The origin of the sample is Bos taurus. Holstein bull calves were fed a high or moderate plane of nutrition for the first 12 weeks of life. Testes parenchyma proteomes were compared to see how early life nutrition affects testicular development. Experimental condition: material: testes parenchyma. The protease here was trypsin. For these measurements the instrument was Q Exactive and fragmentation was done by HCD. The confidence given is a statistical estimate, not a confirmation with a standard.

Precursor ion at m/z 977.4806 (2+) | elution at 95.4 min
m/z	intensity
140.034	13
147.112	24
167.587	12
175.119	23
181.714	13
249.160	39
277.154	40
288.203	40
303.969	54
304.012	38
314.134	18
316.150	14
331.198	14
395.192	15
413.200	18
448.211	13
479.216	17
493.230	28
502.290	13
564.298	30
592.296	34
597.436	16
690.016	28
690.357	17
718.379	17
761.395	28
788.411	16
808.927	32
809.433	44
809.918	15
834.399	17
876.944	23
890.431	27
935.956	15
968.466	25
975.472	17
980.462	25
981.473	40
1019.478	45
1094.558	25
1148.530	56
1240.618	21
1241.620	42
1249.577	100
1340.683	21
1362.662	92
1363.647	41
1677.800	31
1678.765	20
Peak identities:
mz,ion
175.119,y1
288.203,y2
690.357,y5
761.395,y6
890.431,y7
1019.478,y8
1148.530,y9
1249.577,y10
1362.662,y11
1677.800,y14
277.154,b2
493.230,b4
592.296,b5
788.411,b7-H2O
249.160,a2
564.298,a5
968.466,precursor-H2O++
316.150,TDV internal
Peptide: YITDVLTEEEAC[Carbamidomethyl]EILR
Confidence: near certain
Lower-ranked matches: n/a
Mods: carbamidomethylation on C12
Chemical formula: C84H136N20O31S
Matched intensity: 49%
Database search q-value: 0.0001
Protein's organism: Bos taurus